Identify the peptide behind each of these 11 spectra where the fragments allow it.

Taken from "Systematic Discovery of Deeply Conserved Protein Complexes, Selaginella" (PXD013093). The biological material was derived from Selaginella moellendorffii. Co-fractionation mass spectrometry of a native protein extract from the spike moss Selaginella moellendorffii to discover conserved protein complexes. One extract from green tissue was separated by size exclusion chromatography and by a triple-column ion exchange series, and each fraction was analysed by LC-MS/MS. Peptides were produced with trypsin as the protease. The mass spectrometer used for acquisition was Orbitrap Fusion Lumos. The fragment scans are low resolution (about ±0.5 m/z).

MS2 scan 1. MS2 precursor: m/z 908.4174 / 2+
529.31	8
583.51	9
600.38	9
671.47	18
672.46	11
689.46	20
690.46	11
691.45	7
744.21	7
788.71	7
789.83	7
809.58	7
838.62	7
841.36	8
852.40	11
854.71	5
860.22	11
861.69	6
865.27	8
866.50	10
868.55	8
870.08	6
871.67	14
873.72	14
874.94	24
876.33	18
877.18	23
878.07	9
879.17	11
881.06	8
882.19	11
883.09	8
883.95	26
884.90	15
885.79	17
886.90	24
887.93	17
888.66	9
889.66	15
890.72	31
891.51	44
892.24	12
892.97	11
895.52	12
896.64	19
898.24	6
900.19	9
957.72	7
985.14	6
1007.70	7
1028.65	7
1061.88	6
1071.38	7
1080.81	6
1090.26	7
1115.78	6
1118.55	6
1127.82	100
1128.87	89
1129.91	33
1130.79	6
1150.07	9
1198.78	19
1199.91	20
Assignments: 788.71: y7 | 1127.82: y10 | 1198.78: y11 | 689.46: b8 | 1028.65: b11 | 529.31: b6-H2O | 600.38: b7-H2O | 671.47: b8-H2O | 690.46: b8 iso1 | 1128.87: y10 iso1
Matches:
1) ASASDDAAPLEENAETPK - about even
Neutral mass: 1814.820 Da

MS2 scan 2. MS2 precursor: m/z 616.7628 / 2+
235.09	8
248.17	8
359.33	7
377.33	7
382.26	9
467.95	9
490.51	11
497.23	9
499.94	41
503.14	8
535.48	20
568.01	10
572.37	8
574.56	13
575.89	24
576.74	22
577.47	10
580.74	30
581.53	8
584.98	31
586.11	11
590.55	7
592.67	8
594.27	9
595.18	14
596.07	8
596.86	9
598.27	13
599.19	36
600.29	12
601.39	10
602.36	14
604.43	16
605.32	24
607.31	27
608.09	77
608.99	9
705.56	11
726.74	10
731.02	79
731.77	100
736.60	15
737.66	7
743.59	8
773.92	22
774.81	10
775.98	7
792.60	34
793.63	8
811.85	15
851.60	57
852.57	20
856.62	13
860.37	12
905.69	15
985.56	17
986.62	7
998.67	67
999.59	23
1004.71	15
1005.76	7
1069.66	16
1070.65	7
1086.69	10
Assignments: 377.33: y3 | 490.51: y4 | 736.60: y6 | 851.60: y7 | 998.67: y8 | 499.94: y8^2+ | 1069.66: y9 | 535.48: y9^2+ | 382.26: b3 | 497.23: b4 | 856.62: b7 | 985.56: b8 | 1086.69: b9 | 359.33: y3-H2O | 594.27: b5-H2O | 608.09: precursor-H2O^2+ | 737.66: y6 iso1 | 852.57: y7 iso1 | 986.62: b8 iso1 | 999.59: y8 iso1 | 1070.65: y9 iso1
Matches:
1) YAM[+15.9949]DDMLETK - almost certain
Elemental formula: C51H81N11O20S2; Neutral mass: 1231.511 Da

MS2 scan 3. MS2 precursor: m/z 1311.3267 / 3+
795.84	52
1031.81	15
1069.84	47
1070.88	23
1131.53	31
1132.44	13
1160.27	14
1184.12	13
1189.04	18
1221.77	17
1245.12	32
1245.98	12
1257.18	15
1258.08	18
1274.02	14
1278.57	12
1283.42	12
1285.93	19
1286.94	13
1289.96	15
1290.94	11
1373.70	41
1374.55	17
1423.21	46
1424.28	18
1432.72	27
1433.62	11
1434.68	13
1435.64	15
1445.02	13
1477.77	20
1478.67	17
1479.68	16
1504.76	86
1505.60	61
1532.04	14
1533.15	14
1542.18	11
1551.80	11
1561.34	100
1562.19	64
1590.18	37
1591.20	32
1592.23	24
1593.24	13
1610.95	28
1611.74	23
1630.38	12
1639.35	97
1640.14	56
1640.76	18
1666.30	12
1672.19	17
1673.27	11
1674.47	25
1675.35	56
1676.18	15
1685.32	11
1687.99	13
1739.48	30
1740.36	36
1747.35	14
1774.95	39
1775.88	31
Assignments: 1069.84: y9 | 1435.64: y12 | 1131.53: y21^2+ | 1189.04: y22^2+ | 1257.18: y23^2+ | 1674.47: y31^2+ | 1070.88: y9 iso1
Matches:
1) LSALAEAGVIYVMTHDSIGLGEDGPTHQPIEHLASFR - about even
Neutral mass: 3930.958 Da

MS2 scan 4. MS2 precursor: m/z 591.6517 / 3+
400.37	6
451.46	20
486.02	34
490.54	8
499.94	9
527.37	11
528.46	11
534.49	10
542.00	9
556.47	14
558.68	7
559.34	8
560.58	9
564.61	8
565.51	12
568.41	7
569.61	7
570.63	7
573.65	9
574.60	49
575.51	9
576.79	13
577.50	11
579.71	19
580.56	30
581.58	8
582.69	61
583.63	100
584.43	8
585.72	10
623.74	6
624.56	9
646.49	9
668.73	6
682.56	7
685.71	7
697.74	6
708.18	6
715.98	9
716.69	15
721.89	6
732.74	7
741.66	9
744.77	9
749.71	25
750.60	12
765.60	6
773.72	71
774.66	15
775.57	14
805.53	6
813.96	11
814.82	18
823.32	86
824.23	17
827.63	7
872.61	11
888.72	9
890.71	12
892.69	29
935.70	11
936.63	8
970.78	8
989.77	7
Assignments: 646.49: y5 | 623.74: y10^2+ | 715.98: y12^2+ | 773.72: y13^2+ | 823.32: y14^2+ | 527.37: b5 | 499.94: b9^2+ | 564.61: b10^2+ | 813.96: b14^2+ or y14-H2O^2+ | 585.72: precursor-H2O^3+
Matches:
1) KVDAIKETLENQEQK - almost certain
Elemental formula: C75H129N21O28; Neutral mass: 1771.933 Da

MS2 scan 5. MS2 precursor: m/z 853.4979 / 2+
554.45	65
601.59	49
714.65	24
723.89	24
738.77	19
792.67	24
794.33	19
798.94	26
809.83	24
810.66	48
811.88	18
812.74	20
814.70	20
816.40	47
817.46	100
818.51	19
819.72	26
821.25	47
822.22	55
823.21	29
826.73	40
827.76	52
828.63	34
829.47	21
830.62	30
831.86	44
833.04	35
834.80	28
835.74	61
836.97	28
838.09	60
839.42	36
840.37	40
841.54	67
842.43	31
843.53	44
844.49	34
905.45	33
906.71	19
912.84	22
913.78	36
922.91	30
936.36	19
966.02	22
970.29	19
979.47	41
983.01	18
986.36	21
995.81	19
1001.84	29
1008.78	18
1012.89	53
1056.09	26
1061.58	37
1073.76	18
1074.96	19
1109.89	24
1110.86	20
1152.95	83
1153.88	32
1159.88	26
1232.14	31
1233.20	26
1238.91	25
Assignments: 554.45: y4 | 1008.78: y9 | 794.33: b7-H2O
Matches:
1) KLILETNGLAVPFYK - highly likely
Elemental formula: C82H132N18O21; Protein: Cupin type-1 domain-containing protein (SELMODRAFT_159799, D8SZZ4); Residues: 74-88; Species: Selaginella moellendorffii; Neutral mass: 1704.981 Da

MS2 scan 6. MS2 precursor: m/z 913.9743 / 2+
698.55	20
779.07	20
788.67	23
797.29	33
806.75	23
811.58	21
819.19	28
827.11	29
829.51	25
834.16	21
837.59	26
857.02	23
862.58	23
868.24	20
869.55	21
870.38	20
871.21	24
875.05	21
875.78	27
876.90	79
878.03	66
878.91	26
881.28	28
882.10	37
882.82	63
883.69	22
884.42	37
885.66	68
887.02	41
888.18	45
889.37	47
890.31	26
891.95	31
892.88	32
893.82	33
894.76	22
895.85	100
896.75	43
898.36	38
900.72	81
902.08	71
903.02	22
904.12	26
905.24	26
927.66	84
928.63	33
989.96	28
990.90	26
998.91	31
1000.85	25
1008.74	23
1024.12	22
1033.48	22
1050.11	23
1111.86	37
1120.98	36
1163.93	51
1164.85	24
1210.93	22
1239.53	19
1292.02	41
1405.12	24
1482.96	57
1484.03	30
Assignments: 885.66: y8 | 1000.85: y9 | 1163.93: y10 | 1292.02: y11 | 1405.12: y12 | 797.29: y14^2+ | 1482.96: b13 | 905.24: precursor-H2O^2+ | 1164.85: y10 iso1 | 1484.03: b13 iso1
Matches:
1) YAGMLQYDGELKLPTK - highly likely
Elemental formula: C83H131N19O25S; Neutral mass: 1825.934 Da

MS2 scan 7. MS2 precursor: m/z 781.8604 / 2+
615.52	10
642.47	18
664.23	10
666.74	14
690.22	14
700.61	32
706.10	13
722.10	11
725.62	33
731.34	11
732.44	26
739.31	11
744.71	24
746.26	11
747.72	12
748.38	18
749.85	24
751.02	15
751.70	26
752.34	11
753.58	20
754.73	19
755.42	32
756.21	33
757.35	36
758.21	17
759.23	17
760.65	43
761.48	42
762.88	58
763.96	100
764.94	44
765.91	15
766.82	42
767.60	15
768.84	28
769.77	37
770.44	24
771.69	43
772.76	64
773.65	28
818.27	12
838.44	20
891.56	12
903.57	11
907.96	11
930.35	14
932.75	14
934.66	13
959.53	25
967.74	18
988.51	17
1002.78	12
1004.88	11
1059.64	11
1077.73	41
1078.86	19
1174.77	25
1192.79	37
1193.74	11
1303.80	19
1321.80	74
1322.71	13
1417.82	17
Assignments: 891.56: y7 | 1077.73: y9 | 1192.79: y10 | 1321.80: y11 | 725.62: y12^2+ | 1059.64: b9 | 1174.77: b10 | 615.52: y5-H2O | 772.76: precursor-H2O^2+ | 1078.86: y9 iso1 | 1193.74: y10 iso1 | 1322.71: y11 iso1
Matches:
1) LKEDGEEEEDLEK - almost certain
Elemental formula: C64H103N15O30; Protein: Lon N-terminal domain-containing protein (SELMODRAFT_57711, D8SE86); Residues: 114-126; Species: Selaginella moellendorffii; Neutral mass: 1561.706 Da

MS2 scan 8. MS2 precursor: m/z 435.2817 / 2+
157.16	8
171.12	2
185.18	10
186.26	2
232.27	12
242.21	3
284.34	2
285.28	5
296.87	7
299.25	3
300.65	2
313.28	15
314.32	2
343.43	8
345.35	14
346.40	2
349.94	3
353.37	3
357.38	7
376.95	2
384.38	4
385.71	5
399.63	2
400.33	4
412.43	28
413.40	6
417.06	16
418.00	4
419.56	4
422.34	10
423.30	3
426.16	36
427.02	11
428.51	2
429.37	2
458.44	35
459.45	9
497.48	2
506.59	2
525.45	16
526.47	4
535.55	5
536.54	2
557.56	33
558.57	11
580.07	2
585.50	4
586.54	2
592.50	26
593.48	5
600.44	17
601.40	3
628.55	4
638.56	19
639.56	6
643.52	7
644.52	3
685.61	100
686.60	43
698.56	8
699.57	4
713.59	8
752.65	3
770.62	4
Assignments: 232.27: y2 | 345.35: y3 | 458.44: y4 | 557.56: y5 | 628.55: y6 | 685.61: y7 | 343.43: y7^2+ | 185.18: b2 | 242.21: b3 | 313.28: b4 | 412.43: b5 | 525.45: b6 | 638.56: b7 | 285.28: a4 | 384.38: a5 | 426.16: precursor-H2O^2+ | 413.40: b5 iso1 | 459.45: y4 iso1 | 526.47: b6 iso1 | 558.57: y5 iso1 | 639.56: b7 iso1 | 686.60: y7 iso1
Matches:
1) AIGAVLLGR - almost certain
Elemental formula: C39H72N12O10; Neutral mass: 868.549 Da

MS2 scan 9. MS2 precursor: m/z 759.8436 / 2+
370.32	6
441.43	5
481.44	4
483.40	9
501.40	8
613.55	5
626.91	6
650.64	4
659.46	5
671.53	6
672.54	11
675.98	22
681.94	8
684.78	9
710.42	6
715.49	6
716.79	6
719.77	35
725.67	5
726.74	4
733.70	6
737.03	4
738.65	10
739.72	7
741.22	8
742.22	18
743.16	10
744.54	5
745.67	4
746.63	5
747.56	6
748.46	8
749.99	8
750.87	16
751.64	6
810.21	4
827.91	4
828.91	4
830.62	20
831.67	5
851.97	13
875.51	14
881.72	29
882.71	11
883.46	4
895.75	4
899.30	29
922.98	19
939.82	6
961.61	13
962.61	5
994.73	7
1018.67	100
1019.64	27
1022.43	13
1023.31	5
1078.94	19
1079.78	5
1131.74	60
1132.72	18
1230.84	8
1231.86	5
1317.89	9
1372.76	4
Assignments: 715.49: y5 | 830.62: y6 | 961.61: y7 | 481.44: y7^2+ | 1018.67: y8 | 1131.74: y9 | 1230.84: y10 | 1317.89: y11 | 659.46: y11^2+ | 716.79: y12^2+ | 501.40: b5 | 1372.76: b12 | 370.32: b4-H2O | 483.40: b5-H2O | 671.53: b7-H2O | 672.54: b7-NH3 | 750.87: precursor-H2O^2+ | 831.67: y6 iso1 | 962.61: y7 iso1 | 1019.64: y8 iso1 | 1132.72: y9 iso1 | 1231.86: y10 iso1
Matches:
1) SNSVLGMDEEFYK - almost certain
Elemental formula: C66H99N15O24S; Neutral mass: 1517.673 Da

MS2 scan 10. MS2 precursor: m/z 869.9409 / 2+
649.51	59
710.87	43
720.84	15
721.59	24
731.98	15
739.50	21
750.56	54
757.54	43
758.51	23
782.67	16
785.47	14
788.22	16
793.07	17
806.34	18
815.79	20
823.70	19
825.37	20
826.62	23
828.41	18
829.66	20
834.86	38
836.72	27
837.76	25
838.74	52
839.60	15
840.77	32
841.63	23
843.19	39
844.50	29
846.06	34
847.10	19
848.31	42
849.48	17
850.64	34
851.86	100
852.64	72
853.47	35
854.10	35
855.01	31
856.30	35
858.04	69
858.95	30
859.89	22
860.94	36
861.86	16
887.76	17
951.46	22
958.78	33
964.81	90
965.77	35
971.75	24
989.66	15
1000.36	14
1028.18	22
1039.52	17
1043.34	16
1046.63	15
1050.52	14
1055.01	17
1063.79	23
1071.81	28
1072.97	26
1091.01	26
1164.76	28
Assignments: 649.51: y6 | 750.56: y7 | 964.81: y9 | 1063.79: y10 | 1164.76: y11 | 989.66: b10 | 971.75: b10-H2O | 860.94: precursor-H2O^2+ | 965.77: y9 iso1
Matches:
1) GTLSSETVTLTSTQGEK - highly likely
Elemental formula: C71H123N19O31; Neutral mass: 1737.867 Da

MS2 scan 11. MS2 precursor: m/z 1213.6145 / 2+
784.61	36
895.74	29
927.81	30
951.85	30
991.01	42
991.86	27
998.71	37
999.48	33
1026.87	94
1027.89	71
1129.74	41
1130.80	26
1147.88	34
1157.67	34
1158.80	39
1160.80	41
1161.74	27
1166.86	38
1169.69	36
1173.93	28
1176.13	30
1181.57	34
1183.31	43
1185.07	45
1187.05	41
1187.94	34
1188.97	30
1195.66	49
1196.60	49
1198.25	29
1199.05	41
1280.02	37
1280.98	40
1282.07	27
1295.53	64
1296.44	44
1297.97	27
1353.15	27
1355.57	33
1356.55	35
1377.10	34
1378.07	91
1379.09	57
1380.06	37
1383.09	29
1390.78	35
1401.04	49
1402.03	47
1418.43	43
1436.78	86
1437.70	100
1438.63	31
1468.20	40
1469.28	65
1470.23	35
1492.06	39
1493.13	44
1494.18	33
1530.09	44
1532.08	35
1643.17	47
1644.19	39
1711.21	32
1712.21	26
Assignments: 895.74: y8 | 1129.74: y10 | 1401.04: y13 | 1530.09: y14 | 1643.17: y15 | 784.61: b7 | 1026.87: b9 | 1297.97: b12 | 1532.08: b14 | 1383.09: y13-H2O | 1027.89: b9 iso1 | 1130.80: y10 iso1 | 1402.03: y13 iso1 | 1644.19: y15 iso1
Matches:
1) ASELFHVLEGTIYAGFITTDNK - highly likely
Elemental formula: C111H168N26O35; Neutral mass: 2425.214 Da